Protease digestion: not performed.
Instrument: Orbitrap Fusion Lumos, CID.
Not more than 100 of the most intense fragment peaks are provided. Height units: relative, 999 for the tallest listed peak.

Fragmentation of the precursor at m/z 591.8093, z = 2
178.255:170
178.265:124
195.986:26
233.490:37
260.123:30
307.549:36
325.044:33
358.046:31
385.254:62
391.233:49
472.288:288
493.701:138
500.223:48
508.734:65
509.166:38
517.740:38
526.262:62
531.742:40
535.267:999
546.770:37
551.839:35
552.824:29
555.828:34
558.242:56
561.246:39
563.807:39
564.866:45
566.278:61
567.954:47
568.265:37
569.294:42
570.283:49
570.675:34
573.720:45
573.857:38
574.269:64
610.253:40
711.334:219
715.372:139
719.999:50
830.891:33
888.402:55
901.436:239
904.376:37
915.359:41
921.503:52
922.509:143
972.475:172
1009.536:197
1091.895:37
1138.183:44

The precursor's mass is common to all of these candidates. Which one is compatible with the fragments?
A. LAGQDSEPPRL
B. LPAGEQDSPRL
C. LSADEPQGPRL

(B)
Count the b and y ions that match: 3 for A, 8 for B and 3 for C.

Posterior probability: 99%
Matched peaks:
ion	m/z
y(3)	385.254
y(4)	472.288
b(10)(2+)	526.262
y(10)(2+)	535.267
y(5)-17	570.283
b(7)	711.334
y(6)	715.372
y(8)	901.436
y(9)	972.475